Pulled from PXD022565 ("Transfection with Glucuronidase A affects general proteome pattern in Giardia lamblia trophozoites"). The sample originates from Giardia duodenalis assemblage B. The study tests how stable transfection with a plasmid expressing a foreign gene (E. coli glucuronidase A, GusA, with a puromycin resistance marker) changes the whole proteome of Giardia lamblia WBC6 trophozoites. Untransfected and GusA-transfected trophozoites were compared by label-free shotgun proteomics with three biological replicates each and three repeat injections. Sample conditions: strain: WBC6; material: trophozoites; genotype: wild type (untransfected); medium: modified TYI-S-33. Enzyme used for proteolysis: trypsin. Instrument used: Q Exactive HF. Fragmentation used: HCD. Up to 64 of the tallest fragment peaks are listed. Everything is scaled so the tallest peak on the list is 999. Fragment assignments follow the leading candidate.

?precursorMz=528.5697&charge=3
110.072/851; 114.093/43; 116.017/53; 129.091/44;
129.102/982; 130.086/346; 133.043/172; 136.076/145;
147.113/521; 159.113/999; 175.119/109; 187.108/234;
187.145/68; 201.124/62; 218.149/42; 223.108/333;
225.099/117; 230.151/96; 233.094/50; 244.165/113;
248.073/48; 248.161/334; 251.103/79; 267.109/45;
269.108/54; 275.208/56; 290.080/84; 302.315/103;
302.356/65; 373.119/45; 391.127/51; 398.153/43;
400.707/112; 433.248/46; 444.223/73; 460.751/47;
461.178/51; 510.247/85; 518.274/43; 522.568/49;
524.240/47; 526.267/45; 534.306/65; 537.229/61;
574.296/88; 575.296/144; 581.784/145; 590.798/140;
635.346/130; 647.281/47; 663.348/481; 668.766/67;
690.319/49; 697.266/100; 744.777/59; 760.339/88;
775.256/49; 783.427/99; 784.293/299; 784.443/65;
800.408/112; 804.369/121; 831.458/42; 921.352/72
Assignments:
m/z 110.072: imm(H)
m/z 129.102: y1-H2O
m/z 130.086: y1-NH3
m/z 133.043: imm(C(cam))
m/z 136.076: imm(Y)
m/z 147.113: y1
m/z 225.099: int. HS
m/z 230.151: y2-H2O
m/z 248.161: y2
m/z 267.109: int. EH
m/z 290.080: int. C[Carbamidomethyl]E
m/z 373.119: int. C[Carbamidomethyl]ET-H2O
m/z 391.127: int. C[Carbamidomethyl]ET
m/z 400.707: b6 2+
m/z 433.248: b3
m/z 444.223: b7 2+
m/z 461.178: y7 2+
m/z 522.568: precursor-H2O 3+
m/z 524.240: b8 2+
m/z 534.306: b4
m/z 537.229: y4
m/z 663.348: b5
m/z 668.766: b10 2+
m/z 697.266: y5
m/z 784.293: y6
m/z 800.408: b6
m/z 921.352: y7
Possible sequences:
- RLYTEHSC[Carbamidomethyl]C[Carbamidomethyl]ETK	high, 99%
Modifications: carbamidomethylation on C8 and carbamidomethylation on C9
Elemental formula: C64H102N20O23S2
Theoretical neutral mass: 1582.6868 Da
Precursor mass error: +0.3 ppm
Share of listed intensity explained: 57%
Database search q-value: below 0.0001
From protein: Uncharacterized protein (QR46_1929, A0A132NVE8)
Protein positions: 105-116
Species: Giardia duodenalis
Neutral mass: 1582.687 Da
Residues the ladder does not order: R1-Y3, C9-E10